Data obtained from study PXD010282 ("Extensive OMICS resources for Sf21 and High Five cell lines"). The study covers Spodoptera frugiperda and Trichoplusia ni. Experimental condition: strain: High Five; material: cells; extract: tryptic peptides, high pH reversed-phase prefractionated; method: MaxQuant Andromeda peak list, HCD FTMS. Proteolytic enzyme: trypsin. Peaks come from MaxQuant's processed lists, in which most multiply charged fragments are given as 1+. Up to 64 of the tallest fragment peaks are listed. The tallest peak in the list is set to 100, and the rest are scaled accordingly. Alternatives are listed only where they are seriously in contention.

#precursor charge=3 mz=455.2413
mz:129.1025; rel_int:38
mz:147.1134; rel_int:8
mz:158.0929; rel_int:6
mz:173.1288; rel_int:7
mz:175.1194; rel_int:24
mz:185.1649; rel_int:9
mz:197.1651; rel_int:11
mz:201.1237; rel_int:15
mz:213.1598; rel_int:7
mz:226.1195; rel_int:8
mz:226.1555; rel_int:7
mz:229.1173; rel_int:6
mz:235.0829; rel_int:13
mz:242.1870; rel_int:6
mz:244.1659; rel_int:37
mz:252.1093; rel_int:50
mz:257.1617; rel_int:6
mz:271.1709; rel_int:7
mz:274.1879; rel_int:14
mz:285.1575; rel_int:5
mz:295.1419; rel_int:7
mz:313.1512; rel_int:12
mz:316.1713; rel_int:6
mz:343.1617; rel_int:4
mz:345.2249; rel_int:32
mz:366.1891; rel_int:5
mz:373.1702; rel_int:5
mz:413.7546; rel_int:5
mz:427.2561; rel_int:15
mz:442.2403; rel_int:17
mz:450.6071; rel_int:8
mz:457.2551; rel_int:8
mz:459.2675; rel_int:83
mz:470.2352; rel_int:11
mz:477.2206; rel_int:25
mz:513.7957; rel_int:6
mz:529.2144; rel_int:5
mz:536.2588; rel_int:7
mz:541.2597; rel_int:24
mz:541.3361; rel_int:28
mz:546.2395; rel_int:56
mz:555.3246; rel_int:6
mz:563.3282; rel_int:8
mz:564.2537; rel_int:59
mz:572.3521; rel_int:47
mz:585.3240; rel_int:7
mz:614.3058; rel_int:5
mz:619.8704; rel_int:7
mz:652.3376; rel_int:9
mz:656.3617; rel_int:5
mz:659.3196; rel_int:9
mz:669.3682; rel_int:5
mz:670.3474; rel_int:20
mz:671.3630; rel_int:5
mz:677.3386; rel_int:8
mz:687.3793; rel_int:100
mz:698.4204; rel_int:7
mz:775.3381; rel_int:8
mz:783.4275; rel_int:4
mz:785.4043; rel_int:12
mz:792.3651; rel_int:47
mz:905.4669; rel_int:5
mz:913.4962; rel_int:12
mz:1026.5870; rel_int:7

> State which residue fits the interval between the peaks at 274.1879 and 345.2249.
Observed 71.0370, residue mass 71.0371, matched to alanine (A).

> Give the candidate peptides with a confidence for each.
NHPQSIDLNAVR (99%)

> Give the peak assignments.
{"y(1)": 175.1194, "y(2)": 274.1879, "y(3)": 345.2249, "y(4)": 459.2675, "y(5)": 572.3521, "y(6)": 687.3793, "b(2)": 252.1093, "b(4)": 477.2206, "b(5)": 564.2537, "b(6)": 677.3386, "b(7)": 792.3651, "y(1)-NH3": 158.0929, "y(2)-NH3": 257.1617, "y(4)-NH3": 442.2403, "y(5)-NH3": 555.3246, "y(6)-H2O": 669.3682, "y(6)-NH3": 670.3474, "b(2)-NH3": 235.0829, "b(5)-H2O": 546.2395, "b(7)-NH3": 775.3381, "a(5)": 536.2588, "int SI-CO": 173.1288, "int SI": 201.1237, "int PQ": 226.1195, "int ID": 229.1173, "int NAV": 285.1575, "int PQS-H2O": 295.1419, "int PQS": 313.1512, "int DLN": 343.1617, "int PQSID": 541.2597}

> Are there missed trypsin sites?
It has none.

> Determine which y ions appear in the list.
y1, y2, y3, y4, y5 and y6.